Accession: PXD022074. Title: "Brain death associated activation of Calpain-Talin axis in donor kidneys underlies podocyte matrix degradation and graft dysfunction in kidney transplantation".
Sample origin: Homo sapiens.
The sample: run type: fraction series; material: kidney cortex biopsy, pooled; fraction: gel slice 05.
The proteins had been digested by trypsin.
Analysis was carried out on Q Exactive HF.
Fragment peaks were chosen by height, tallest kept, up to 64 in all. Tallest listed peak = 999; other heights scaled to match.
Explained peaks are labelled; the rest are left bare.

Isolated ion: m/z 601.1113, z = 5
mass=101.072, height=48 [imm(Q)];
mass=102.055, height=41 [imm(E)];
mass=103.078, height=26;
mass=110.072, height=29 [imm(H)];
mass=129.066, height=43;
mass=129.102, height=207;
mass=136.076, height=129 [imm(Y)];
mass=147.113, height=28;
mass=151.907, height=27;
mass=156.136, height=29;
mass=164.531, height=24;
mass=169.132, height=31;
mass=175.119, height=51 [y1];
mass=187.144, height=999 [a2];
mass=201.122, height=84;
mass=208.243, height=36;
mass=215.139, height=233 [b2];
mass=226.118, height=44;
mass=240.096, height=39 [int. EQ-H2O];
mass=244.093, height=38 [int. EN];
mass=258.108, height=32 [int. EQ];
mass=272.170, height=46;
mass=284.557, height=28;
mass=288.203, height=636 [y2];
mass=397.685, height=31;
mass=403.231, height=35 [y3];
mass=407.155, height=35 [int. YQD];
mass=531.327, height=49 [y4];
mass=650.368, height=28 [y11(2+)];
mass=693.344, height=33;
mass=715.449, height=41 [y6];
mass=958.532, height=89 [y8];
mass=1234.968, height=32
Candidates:
1) TLEQTGHVSSENKYQDILNEIAKDIR (0.90)
Calculated mass: 3000.5152 Da; Mass error: +1.6 ppm; Bonds covered: 8 of 25